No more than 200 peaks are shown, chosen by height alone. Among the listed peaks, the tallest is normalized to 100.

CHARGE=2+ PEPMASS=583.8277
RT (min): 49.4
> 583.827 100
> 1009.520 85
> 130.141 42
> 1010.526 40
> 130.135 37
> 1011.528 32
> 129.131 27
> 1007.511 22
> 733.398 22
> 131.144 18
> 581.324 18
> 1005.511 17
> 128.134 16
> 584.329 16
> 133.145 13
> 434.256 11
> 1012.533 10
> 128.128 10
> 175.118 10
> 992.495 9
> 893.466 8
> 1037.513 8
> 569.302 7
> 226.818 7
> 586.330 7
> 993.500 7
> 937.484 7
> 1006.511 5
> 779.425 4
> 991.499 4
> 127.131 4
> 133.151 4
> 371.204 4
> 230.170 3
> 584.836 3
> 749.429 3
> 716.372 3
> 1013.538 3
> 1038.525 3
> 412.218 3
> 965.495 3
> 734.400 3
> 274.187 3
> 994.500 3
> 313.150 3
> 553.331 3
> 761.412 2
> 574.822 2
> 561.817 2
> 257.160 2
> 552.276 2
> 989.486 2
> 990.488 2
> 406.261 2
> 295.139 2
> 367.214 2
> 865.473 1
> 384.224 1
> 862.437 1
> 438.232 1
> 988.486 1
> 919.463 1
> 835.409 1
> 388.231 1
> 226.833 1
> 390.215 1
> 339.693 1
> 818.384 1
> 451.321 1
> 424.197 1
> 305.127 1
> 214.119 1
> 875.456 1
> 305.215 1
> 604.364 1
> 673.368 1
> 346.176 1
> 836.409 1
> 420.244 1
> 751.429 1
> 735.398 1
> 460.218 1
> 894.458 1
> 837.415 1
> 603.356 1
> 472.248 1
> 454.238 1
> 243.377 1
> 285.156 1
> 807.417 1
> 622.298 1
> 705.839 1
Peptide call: (+304.21)-EFPTNVR
Confidence: 0.99
Mods: a TMTpro tag on the N-terminus
Chemical formula: C46[13C]7H84N12[15N]2O15
Calculated monoisotopic mass: 1165.6416 Da
Matched intensity: 58%
Bond coverage: 5 of 6
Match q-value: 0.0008
Precursor neutral mass: 1165.641 Da
Order taken from the database: P3-T4
Ions assigned: [(175.12, "y1"), (274.19, "y2"), (388.23, "y3"), (586.33, "y5"), (733.40, "y6"), (434.26, "b1"), (581.32, "b2"), (779.43, "b4"), (893.47, "b5"), (257.16, "y2-NH3"), (371.20, "y3-NH3"), (472.25, "y4-NH3"), (569.30, "y5-NH3"), (285.16, "y5-NH3++"), (716.37, "y6-NH3"), (761.41, "b4-H2O"), (875.46, "b5-H2O"), (406.26, "a1"), (553.33, "a2"), (751.43, "a4"), (865.47, "a5"), (574.82, "precursor-H2O++"), (583.83, "precursor++"), (295.14, "internal PTN-H2O"), (313.15, "internal PTN"), (346.18, "internal FPT"), (412.22, "internal PTNV"), (460.22, "internal FPTN"), (305.22, "intact tag"), (127.13, "reporter"), (128.13, "reporter"), (128.13, "reporter"), (129.13, "reporter"), (130.14, "reporter"), (130.14, "reporter"), (131.14, "reporter"), (133.15, "reporter"), (133.15, "reporter"), (584.33, "precursor++ iso1"), (584.84, "precursor++ iso2"), (734.40, "y6 iso1"), (735.40, "y6 iso2")]

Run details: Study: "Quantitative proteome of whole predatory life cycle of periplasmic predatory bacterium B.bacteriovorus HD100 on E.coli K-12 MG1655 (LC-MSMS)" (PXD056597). Species sampled: Bdellovibrio bacteriovorus HD100. Sample details: strain: HD100 and K-12 MG1655; material: cell pellet; genotype: wild type; medium: Ca/HEPES buffer. The protein sample was treated with trypsin for digestion. The data come from Orbitrap Fusion Lumos.